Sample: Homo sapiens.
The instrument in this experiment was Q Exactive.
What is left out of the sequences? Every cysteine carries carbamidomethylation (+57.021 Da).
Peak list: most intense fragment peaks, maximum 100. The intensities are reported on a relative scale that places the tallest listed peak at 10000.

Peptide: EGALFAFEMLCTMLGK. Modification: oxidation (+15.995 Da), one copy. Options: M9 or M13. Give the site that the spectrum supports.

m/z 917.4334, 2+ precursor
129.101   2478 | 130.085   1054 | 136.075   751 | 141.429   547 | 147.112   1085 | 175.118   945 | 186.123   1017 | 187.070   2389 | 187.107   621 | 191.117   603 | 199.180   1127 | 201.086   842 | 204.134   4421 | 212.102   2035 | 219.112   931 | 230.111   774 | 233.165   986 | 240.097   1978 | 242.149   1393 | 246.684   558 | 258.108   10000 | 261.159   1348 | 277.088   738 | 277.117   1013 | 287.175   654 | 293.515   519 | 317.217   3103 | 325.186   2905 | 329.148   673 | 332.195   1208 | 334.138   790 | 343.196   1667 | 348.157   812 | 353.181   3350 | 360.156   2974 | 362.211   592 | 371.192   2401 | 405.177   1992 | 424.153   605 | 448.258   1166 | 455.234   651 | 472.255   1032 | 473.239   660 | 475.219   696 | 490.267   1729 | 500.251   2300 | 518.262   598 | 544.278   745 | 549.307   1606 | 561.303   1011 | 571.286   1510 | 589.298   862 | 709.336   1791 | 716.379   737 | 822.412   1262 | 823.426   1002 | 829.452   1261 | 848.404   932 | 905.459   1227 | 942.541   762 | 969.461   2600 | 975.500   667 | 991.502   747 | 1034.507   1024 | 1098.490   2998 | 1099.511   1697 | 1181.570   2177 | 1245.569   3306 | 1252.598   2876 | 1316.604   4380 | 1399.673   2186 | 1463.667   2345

So it is M9: EGALFAFEM[Oxidation]LCTMLGK. M9 accounts for y5 at 549.307, y6 at 709.336 and y7 at 822.412, which M13 cannot do.

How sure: high, 99%
Matched peaks: 258.108 b3, 204.134 y2, 1316.604 y11, 353.181 b4-H2O, 1245.569 y10, 317.217 y3, 1098.490 y9, 1252.598 y11-CH4SO, 969.461 y8, 129.101 y1-H2O, 371.192 b4, 187.070 b2, 1463.667 y12, 500.251 b5-H2O, 1399.673 y12-CH4SO, 1181.570 y10-CH4SO, 240.097 b3-H2O, 709.336 y6, 490.267 a5, 1099.511 y9 isotope, 343.196 a4, 549.307 y5, 571.286 b6-H2O, 242.149 internal GAL, 261.159 internal LF, 822.412 y7, 905.459 y8-CH4SO, 332.195 internal ALF, 448.258 y4, 147.112 y1, 130.085 y1-NH3, 1034.507 y9-CH4SO, 186.123 y2-H2O, 277.117 internal FE, 561.303 a6, 823.426 y7 isotope, 233.165 internal LF-CO, 219.112 internal FA, 589.298 b6, 348.157 internal AFE, 230.111 a3, 277.088 internal EM[Oxidation], 187.107 y2-NH3, 424.153 internal FEM[Oxidation], 191.117 internal FA-CO, 518.262 b5